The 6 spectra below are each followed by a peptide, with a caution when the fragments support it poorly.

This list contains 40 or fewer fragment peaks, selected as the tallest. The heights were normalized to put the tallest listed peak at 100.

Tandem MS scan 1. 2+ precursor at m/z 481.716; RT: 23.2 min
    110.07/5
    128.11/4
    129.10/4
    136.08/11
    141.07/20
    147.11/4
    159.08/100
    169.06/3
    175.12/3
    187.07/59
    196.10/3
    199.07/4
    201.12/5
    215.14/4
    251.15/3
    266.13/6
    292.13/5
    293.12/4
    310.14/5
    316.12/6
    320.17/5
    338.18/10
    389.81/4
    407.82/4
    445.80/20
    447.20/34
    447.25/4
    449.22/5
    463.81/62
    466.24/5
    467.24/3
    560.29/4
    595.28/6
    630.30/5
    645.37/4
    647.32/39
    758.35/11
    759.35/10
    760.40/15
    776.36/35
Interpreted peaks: 310.14 -> y2 +QY, 447.20 -> y3 +H, 560.29 -> y4 +I, 647.32 -> y5 +S, 776.36 -> y6 +E, 187.07 -> b2 +DA, 316.12 -> b3 +E, 292.13 -> y2-H2O, 293.12 -> y2-NH3, 630.30 -> y5-NH3, 758.35 -> y6-H2O, 169.06 -> b2-H2O, 159.08 -> a2, 201.12 -> SI internal, 251.15 -> IH internal, 266.13 -> HQ internal, 320.17 -> SIH-H2O internal, 338.18 -> SIH internal, 466.24 -> SIHQ internal, 110.07 -> immonium H, 136.08 -> immonium Y
Leading candidate: DAESIHQY
Confidence: high
Residues whose order the peaks leave open: D1-A2, Q7-Y8

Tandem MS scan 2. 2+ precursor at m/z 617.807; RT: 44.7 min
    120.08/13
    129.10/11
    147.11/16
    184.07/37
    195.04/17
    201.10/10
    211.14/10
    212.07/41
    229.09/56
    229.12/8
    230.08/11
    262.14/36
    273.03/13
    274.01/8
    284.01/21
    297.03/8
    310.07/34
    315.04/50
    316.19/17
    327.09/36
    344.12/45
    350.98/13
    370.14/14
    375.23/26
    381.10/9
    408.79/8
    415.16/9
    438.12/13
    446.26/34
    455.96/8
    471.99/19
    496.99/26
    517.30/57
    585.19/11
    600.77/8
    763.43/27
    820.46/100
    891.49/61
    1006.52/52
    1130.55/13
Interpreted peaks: 147.11 -> y1 +K, 262.14 -> y2 +D, 375.23 -> y3 +L, 446.26 -> y4 +A, 517.30 -> y5 +A, 763.43 -> y7 +FV, 820.46 -> y8 +G, 891.49 -> y9 +A, 1006.52 -> y10 +D, 229.09 -> b2 +NN, 344.12 -> b3 +D, 415.16 -> b4 +A, 129.10 -> y1-H2O, 212.07 -> b2-NH3, 327.09 -> b3-NH3, 201.10 -> a2, 229.12 -> LD internal, 230.08 -> ND internal, 120.08 -> immonium F
Leading candidate: NNDAGFVAALDK
Confidence: high
Residues whose order the peaks leave open: F6-V7

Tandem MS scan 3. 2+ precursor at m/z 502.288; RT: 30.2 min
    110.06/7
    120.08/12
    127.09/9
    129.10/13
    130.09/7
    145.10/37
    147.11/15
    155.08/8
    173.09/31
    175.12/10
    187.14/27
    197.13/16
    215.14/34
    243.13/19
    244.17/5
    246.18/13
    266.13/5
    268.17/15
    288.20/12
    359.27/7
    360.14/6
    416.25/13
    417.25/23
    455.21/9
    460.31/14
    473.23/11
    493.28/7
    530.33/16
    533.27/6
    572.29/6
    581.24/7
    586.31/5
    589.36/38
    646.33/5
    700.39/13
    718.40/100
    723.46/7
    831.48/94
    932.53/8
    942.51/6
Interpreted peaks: 147.11 -> y1 +K, 246.18 -> y2 +V, 359.27 -> y3 +L, 460.31 -> y4 +T, 589.36 -> y5 +E, 718.40 -> y6 +E, 831.48 -> y7 +L, 416.25 -> y7 2+, 932.53 -> y8 +T, 173.09 -> b2 +AT, 129.10 -> y1-H2O, 130.09 -> y1-NH3, 700.39 -> y6-H2O, 155.08 -> b2-H2O, 268.17 -> b3-H2O, 145.10 -> a2, 493.28 -> parent-H2O 2+, 187.14 -> TL-CO internal, 197.13 -> TL-H2O internal, 215.14 -> TL internal, 243.13 -> LE internal, 360.14 -> EET internal, 473.23 -> TLEE internal
Leading candidate: ATLEETLVK
Confidence: high
Residues whose order the peaks leave open: none

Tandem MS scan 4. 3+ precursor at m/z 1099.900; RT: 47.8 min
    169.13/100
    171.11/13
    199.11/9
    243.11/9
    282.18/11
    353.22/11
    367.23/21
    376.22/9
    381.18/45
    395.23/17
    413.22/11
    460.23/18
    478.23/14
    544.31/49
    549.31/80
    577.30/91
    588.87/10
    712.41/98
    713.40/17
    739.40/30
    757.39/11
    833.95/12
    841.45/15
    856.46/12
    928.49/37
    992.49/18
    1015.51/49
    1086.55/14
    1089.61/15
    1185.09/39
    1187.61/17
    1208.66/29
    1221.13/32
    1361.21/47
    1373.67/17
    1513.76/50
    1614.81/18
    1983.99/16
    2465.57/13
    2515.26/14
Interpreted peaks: 376.22 -> y4, 544.31 -> y6 +PA, 712.41 -> y8 +PA, 841.45 -> y9 +E, 928.49 -> y10 +S, 1015.51 -> y11 +S, 1086.55 -> y12 +A, 1187.61 -> y13 +T, 1513.76 -> y17, 757.39 -> y17 2+, 1614.81 -> y18 +T, 1185.09 -> y26 2+, 1361.21 -> y30 2+, 381.18 -> b4, 478.23 -> b5 +P, 577.30 -> b6 +V, 460.23 -> b5-H2O, 549.31 -> a6, 171.11 -> PT-CO internal, 199.11 -> PT internal, 282.18 -> PAL internal, 353.22 -> PALA internal, 395.23 -> PTPV internal
Leading candidate: (-17.03)-QAPTPVPALAPTSTPASITPASATASSEPAPASAAK
Confidence: fairly high
Residues whose order the peaks leave open: Q1-T4, P7-A10, P11-I18, P20-A23, P29-A30, P31-A32, S33-K36

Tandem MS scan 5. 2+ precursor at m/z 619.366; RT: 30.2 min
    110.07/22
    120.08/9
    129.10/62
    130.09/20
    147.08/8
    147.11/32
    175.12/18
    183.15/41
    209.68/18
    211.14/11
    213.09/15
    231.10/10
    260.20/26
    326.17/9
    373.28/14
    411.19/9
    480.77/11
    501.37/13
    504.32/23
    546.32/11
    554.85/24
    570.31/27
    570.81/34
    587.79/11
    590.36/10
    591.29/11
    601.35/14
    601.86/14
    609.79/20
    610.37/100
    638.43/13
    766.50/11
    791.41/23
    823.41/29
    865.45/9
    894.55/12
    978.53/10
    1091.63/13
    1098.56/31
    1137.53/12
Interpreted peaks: 147.11 -> y1 +K, 260.20 -> y2 +L, 373.28 -> y3 +L, 501.37 -> y4 +K, 638.43 -> y5 +H, 766.50 -> y6 +Q, 894.55 -> y7 +Q, 504.32 -> y8 2+ +L, 554.85 -> y9 2+ +T, 231.10 -> b2 +ET, 865.45 -> b7, 978.53 -> b8 +L, 1091.63 -> b9 +L, 546.32 -> b9 2+, 129.10 -> y1-H2O, 130.09 -> y1-NH3, 213.09 -> b2-H2O, 326.17 -> b3-H2O, 480.77 -> b8-H2O 2+, 610.37 -> parent-H2O 2+, 110.07 -> immonium H
Leading candidate: ETLQQHKLLK
Confidence: high
Residues whose order the peaks leave open: none

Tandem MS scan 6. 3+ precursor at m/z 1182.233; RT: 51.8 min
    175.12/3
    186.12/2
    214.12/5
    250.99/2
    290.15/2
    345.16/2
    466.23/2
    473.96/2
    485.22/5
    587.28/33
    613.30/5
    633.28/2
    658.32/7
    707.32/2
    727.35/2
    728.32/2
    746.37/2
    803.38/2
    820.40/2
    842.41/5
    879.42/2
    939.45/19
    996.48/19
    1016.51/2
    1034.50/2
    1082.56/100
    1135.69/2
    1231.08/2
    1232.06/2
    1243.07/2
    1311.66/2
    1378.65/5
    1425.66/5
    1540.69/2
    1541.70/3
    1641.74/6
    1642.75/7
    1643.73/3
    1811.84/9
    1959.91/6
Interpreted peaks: 175.12 -> y1 +R, 290.15 -> y2 +D, 587.28 -> y5 +PAE, 658.32 -> y6 +A, 842.41 -> y8 +PS, 939.45 -> y9 +P, 996.48 -> y10 +G, 1425.66 -> y14, 1540.69 -> y15 +D, 1641.74 -> y16 +T, 1811.84 -> y18 +GL, 1231.08 -> y24 2+, 728.32 -> y7-NH3, 186.12 -> NV-CO internal, 214.12 -> NV internal, 345.16 -> NVM internal, 1541.70 -> y15 isotope, 1642.75 -> y16 isotope
Leading candidate: LKN(+0.98)QDEINKNVMSAFGLTDDQVSGPPSAPAEDR
Confidence: very low
Runners-up: LKNQDEIN(+0.98)KNVMSAFGLTDDQVSGPPSAPAEDR (very low); LKNQ(+0.98)DEINKNVMSAFGLTDDQVSGPPSAPAEDR (very low); LKNQDEINKN(+0.98)VMSAFGLTDDQVSGPPSAPAEDR (very low)

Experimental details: The sample comes from Homo sapiens. Which fragmentation method? HCD.